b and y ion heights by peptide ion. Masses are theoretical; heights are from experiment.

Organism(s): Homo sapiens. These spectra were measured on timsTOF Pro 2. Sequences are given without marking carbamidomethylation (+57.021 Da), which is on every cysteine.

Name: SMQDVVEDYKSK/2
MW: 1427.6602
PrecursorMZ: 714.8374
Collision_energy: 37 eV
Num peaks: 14
347.138 649 b3+
362.240 587 y3+
462.165 325 b4+
525.303 356 y4+
561.234 375 b5+
640.330 999 y5+
660.302 580 b6+
769.373 705 y6+
868.441 462 y7+
967.509 400 y8+
1067.435 187 b9+
1082.536 749 y9+
1195.530 387 b10+
1210.595 481 y10+

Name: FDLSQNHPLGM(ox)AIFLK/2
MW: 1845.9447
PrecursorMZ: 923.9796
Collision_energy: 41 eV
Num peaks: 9
260.197 935 y2+
407.265 822 y3+
591.386 999 y5+
705.320 161 b6+
795.443 741 y7+
842.379 806 b7+
1052.516 532 b9+
1142.639 886 y10+
1256.682 210 y11+

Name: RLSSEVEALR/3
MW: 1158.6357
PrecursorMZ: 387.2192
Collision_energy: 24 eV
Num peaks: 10
288.203 269 y2+
357.224 280 b3+
359.240 407 y3+
401.209 216 b7++
444.257 248 b4+
488.283 315 y4+
573.299 999 b5+
587.351 223 y5+
672.367 177 b6+
716.394 135 y6+

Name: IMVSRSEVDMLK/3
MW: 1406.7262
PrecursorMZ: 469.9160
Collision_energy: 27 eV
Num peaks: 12
260.197 419 y2+
391.237 999 y3+
506.264 794 y4+
532.774 642 y9++
574.776 518 b10++
582.308 767 y10++
587.333 259 b5+
631.318 437 b11++
647.828 651 y11++
821.407 535 y7+
1017.503 89 b9+
1148.544 571 b10+

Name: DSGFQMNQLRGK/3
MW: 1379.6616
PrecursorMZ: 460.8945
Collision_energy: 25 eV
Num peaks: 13
358.214 396 y6++
360.235 151 y3+
423.734 603 y7++
473.319 288 y4+
487.764 400 y8++
561.298 193 y9++
589.809 999 y10++
601.378 434 y5+
633.325 160 y11++
666.255 264 b6+
715.421 471 y6+
846.461 565 y7+
974.520 339 y8+

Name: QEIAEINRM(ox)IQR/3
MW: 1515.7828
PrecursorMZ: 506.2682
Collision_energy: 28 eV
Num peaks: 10
258.108 362 b2+
303.178 362 y2+
416.262 614 y3+
473.766 871 y7++
538.287 427 y8++
571.272 999 b5+
573.806 567 y9++
630.348 508 y10++
694.869 333 y11++
798.399 350 b7+

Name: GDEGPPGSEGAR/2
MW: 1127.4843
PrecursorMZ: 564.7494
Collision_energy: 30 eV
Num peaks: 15
246.156 70 y2+
302.098 90 b3+
303.178 106 y3+
359.120 60 b4+
432.220 37 y4+
456.173 14 b5+
519.252 177 y5+
553.225 72 b6+
576.274 268 y6+
610.247 65 b7+
673.326 999 y7+
697.279 93 b8+
770.379 324 y8+
827.401 264 y9+
956.443 132 y10+